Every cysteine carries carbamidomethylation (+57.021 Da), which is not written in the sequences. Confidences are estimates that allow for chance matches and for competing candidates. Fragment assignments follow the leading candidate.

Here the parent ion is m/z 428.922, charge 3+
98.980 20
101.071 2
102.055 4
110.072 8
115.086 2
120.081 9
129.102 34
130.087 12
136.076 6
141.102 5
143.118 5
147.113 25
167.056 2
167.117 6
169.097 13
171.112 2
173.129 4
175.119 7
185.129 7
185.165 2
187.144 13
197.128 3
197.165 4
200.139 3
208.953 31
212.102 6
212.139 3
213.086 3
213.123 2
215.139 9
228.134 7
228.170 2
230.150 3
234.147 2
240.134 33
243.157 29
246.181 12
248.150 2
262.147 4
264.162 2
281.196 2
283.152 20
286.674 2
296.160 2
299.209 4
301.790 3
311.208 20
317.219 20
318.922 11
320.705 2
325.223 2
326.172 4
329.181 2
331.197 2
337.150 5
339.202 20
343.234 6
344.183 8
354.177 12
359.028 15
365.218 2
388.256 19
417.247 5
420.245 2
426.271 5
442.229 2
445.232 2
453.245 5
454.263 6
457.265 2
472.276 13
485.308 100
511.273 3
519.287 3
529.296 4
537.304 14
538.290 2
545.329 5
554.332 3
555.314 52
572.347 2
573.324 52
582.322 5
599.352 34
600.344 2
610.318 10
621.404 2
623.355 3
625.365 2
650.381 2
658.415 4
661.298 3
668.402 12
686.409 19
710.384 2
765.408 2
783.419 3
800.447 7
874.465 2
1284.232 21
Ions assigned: 102.055 -> imm. E; 129.102 -> y1-H2O; 130.087 -> y1-NH3; 141.102 -> int PA-CO; 143.118 -> int AV-CO; 147.113 -> y1; 169.097 -> int PA; 171.112 -> int AV; 187.144 -> int TI-CO; 197.128 -> int TI-H2O; 200.139 -> int LN-CO; 212.102 -> int NP; 212.139 -> b2-H2O; 213.123 -> b2-NH3; 215.139 -> int TI; 228.134 -> int LN; 228.170 -> y2-H2O; 230.150 -> b2; 240.134 -> int PAA; 243.157 -> y5^2; 246.181 -> y2; 299.209 -> y3-H2O; 317.219 -> y3; 325.223 -> b3-H2O; 326.172 -> int TIE-H2O; 329.181 -> int TLN; 339.202 -> int PAAV; 343.234 -> b3; 344.183 -> int TIE; 354.177 -> int NPAA; 388.256 -> y4; 445.232 -> int TIET; 454.263 -> b4-H2O; 457.265 -> int IETL; 472.276 -> b4; 485.308 -> y5; 545.329 -> a5; 555.314 -> b5-H2O; 573.324 -> b5; 582.322 -> y6-NH3; 599.352 -> y6; 658.415 -> a6; 668.402 -> b6-H2O; 686.409 -> b6; 783.419 -> b7-NH3; 800.447 -> b7
Hits:
* KTIETLNPAAVK	almost certain, 99%
Modified residues: none; Chemical formula: C57H101N15O18; Monoisotopic mass: 1283.7449 Da; Matched intensity: 68%; Bonds covered: 10 of 11; Protein match: PH domain-containing protein (SMACR_00211, A0A8S9A1B3); Residues: 222-233; Taxon: Sordaria macrospora; Neutral mass: 1283.744 Da

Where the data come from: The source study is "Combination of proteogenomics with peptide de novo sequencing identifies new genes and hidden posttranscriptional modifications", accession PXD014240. Organism: Sordaria macrospora. Sample details: strain: R19027 (wild type); genotype: wild type; genome: PRJNA391581; material: mycelium; time: 7 days; medium: BMM liquid medium; method: trypsin digestion, pH 8. The proteins had been digested by trypsin.